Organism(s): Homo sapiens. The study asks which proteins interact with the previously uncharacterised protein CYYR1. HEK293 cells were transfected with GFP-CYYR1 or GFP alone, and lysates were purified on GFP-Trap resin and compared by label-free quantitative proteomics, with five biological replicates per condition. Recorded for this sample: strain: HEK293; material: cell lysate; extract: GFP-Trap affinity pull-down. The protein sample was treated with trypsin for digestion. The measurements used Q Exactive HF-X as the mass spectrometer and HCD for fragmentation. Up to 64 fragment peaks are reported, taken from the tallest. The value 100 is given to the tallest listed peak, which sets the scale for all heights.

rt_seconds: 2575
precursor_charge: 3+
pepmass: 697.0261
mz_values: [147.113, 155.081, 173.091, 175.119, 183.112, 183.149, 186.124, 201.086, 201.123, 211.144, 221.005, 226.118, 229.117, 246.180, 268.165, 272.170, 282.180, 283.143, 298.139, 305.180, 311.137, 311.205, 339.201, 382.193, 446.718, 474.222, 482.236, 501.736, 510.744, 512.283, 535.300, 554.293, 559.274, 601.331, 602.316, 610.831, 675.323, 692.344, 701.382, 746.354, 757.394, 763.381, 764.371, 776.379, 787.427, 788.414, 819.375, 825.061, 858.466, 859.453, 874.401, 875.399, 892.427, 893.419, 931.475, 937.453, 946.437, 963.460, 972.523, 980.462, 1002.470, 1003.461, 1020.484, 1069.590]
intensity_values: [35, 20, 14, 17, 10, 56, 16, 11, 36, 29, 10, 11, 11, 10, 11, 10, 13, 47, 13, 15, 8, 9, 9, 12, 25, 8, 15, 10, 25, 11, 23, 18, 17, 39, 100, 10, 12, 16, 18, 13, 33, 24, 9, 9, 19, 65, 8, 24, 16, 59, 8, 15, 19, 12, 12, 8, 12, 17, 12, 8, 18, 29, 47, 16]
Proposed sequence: QGVHAAGAAEAGPLASVPAQ[Deamidated]SAK
ID confidence: 95%
Competing matches: nothing close
Formula: C89H145N27O31 | Mass error: -1.7 ppm | Cleavages seen: 12 of 22 | Neutral mass: 2088.056 Da | Residues whose order the peaks leave open: Q1-A8, P18-Q20, S21-A22
Peak identities:
| m/z | ion |
|---|---|
| 602.316 | y6 |
| 788.414 | y8 |
| 859.453 | y9 |
| 183.149 | int(PL-CO) |
| 1020.484 | b12 |
| 201.123 | y2-NH3 |
| 147.113 | y1 |
| 1003.461 | b12-NH3 |
| 211.144 | int(PL) |
| 510.744 | b12^2 |
| 446.718 | b10^2 |
| 763.381 | b9 |
| 535.300 | y11^2 |
| 155.081 | int(GP) |
| 892.427 | b10 |
| 701.382 | y7 |
| 1002.470 | b12-H2O |
| 559.274 | b13^2 |
| 963.460 | b11 |
| 692.344 | b8 |
| 1069.590 | y11 |
| 482.236 | b11^2 |
| 305.180 | y3 |
| 875.399 | b10-NH3 |
| 173.091 | int(AE-CO) |
| 282.180 | int(PLA) |
| 298.139 | int(PAQ[Deamidated]) |
| 746.354 | b9-NH3 |
| 972.523 | y10 |
| 382.193 | b9^2 |
| 946.437 | b11-NH3 |
| 675.323 | b8-NH3 |
| 201.086 | int(AE) |
| 268.165 | int(GPL) |
| 226.118 | int(AGP) |
| 501.736 | b12-H2O^2 |
| 339.201 | int(AGPL) |
| 874.401 | b10-H2O |